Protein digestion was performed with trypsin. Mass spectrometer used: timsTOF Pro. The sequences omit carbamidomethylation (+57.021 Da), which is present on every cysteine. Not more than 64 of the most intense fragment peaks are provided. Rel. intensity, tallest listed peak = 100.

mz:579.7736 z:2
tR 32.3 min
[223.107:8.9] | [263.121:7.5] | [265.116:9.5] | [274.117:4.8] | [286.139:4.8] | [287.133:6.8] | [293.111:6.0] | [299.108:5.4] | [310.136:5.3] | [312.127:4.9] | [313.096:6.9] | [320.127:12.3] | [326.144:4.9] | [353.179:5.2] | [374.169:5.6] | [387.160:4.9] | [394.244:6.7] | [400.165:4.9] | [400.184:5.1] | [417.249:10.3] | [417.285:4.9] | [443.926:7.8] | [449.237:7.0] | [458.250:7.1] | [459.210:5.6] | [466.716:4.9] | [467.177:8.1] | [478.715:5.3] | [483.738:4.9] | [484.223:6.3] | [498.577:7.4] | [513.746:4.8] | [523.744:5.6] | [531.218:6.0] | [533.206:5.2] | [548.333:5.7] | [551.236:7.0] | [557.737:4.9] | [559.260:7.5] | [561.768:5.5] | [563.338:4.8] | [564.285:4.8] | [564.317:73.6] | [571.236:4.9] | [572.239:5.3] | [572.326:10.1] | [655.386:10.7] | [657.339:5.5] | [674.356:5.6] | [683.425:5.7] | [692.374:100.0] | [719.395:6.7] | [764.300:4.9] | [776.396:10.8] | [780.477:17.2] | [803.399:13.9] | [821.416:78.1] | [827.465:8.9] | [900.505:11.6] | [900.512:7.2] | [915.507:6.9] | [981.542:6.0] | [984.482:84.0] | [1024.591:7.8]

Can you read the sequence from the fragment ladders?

Precursor record: m/z 579.7736 | charge 2+ | neutral mass 1157.533 Da.

From the C-terminus, the y series, with water plus one proton (19.018) as its origin:
y(n) 417.249: +398.231 = a gap that this step does not resolve
y(n) 564.317: +147.068 = F
y(n) 692.374: +128.057 = Q
y(n) 821.416: +129.042 = E
y(n) 984.482: +163.066 = Y
From the last y ion up to MH+: 174.06 = perhaps S + S

Sequence with mass gaps: <174.06>YEQF<398.231>.

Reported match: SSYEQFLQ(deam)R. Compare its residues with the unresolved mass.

174.06 Da is SS, whose residues add up to 174.064.
398.231 Da is LQ(deam)R, whose residues add up to 398.228.
Its calculated mass is 1157.535 Da, and the precursor gives 1157.533.

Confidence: very high
Peak annotations: y5 = 692.374, y7 = 984.482, y6 = 821.416, y4 = 564.317, y6-H2O = 803.399, b3-H2O = 320.127, y3 = 417.249, b4 = 467.177, y2-NH3 = 287.133, a3 = 310.136, y7-H2O 2+ = 483.738